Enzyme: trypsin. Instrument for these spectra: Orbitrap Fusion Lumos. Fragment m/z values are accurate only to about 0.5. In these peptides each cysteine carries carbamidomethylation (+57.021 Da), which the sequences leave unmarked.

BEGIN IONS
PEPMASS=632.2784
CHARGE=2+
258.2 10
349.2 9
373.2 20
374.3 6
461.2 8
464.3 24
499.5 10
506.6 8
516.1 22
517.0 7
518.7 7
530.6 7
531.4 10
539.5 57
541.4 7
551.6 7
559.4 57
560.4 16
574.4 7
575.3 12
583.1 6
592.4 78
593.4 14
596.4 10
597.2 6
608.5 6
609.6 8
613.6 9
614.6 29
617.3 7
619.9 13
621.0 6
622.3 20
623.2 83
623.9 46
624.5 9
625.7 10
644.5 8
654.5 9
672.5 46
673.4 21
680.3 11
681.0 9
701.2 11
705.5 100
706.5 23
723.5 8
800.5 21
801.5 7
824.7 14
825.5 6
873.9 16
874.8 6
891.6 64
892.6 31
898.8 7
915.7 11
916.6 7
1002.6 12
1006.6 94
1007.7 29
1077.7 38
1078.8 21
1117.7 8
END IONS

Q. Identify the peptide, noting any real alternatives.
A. DAADWIQDSDK (confidence 99%)

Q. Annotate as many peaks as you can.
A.
b3	258.2
y3	349.2
b4	373.2
b4 13C	374.3
y4	464.3
a5	531.4
y9^2+	539.5
b5-18	541.4
b5	559.4
b5 13C	560.4
y5-18	574.4
y5	592.4
y5 13C	593.4
p-18^2+	623.2
a6	644.5
b6-18	654.5
b6	672.5
b6 13C	673.4
y6	705.5
y6 13C	706.5
b7	800.5
b7 13C	801.5
y7	891.6
y7 13C	892.6
b8	915.7
b8 13C	916.6
b9	1002.6
y8	1006.6
y8 13C	1007.7
y9	1077.7
y9 13C	1078.8
b10	1117.7

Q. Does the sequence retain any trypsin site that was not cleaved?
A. Missed sites: 0.